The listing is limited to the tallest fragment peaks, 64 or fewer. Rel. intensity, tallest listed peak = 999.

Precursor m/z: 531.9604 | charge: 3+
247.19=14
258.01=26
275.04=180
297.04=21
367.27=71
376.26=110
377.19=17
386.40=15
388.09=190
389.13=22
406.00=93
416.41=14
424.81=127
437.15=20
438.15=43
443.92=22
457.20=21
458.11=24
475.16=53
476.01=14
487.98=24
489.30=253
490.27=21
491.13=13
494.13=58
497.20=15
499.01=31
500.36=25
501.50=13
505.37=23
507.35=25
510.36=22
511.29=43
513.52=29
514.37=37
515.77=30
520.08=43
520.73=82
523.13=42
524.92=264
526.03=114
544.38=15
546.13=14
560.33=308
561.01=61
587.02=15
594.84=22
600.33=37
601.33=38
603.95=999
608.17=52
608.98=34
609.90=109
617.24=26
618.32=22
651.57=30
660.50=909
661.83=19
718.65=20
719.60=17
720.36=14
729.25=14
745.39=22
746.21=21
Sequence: NC[+57.0215]LSAAEDK[+229.1629]K[+229.1629]
Assignment confidence: 0.99
Precursor error: -0.3 ppm
Bonds covered: 7 of 9
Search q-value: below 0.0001
Protein's organism: Homo sapiens
Neutral mass: 1592.859 Da
Order not shown by the fragments: N1-C2, D8-K9
Marked peaks: 275.04 = b2 | 376.26 = y1 | 377.19 = y1 M+1 | 388.09 = b3 | 389.13 = b3 M+1 | 424.81 = y3++ | 457.20 = b4-H2O | 475.16 = b4 | 476.01 = b4 M+1 | 489.30 = y4++ | 524.92 = y5++ | 560.33 = y6++ | 603.95 = y7++ | 609.90 = b9++ | 617.24 = b6 | 660.50 = y8++

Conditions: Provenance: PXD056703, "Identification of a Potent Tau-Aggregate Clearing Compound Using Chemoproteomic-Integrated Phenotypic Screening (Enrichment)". organism=Homo sapiens. Recorded for this sample: strain: SH-SY5Y; material: cell lysate; extract: streptavidin enrichment of probe-labelled proteins. The proteins underwent trypsin digestion. The measurements used Orbitrap Fusion Lumos as the mass spectrometer and CID for fragmentation. Expect fragment mass errors of up to 0.5 m/z.